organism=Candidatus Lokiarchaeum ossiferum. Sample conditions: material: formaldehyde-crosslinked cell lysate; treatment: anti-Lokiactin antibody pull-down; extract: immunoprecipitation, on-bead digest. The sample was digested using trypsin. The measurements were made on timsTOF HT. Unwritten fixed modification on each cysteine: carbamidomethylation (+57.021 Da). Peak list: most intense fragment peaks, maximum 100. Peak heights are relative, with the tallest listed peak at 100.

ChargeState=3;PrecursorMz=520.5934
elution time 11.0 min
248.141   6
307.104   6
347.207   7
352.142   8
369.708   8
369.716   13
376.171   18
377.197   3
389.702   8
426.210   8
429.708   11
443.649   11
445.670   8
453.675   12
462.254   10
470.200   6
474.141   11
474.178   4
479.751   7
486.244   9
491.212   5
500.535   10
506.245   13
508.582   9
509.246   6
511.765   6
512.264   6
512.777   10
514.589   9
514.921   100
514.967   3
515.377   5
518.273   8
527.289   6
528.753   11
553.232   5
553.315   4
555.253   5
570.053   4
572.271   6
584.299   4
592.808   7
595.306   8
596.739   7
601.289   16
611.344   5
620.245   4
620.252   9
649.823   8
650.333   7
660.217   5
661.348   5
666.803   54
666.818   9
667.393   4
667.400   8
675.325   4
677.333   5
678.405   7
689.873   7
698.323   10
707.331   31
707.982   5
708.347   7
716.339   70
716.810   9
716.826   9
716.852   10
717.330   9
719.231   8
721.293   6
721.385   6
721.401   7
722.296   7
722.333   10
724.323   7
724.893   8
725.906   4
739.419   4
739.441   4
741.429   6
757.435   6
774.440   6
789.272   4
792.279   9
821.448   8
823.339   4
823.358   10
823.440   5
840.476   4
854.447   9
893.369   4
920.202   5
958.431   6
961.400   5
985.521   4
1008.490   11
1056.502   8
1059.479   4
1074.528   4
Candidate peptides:
1) KVGREPATTEDNDK | secure, 99%
Calculated mass: 1558.7587 Da | Matched intensity: 40% | Bonds covered: 10 of 13 | Source protein: Gelsolin-like domain-containing protein (NEF87_004609, A0ABY6HXS0) | Species: Candidatus Lokiarchaeum
Peak labels: 352.142 y6-18(2+), 369.716 b7(2+), 462.254 b9-17(2+), 474.178 y4-17, 491.212 y4, 514.589 parent-18(3+), 514.921 parent-17(3+), 553.315 b5-17, 592.808 b11(2+), 620.252 y5, 649.823 b12(2+), 666.803 y12(2+), 667.393 b6, 698.323 b13-18(2+), 707.331 b13(2+), 716.339 y13(2+), 721.293 y6, 721.401 b7-17, 821.448 b8-18, 893.369 y8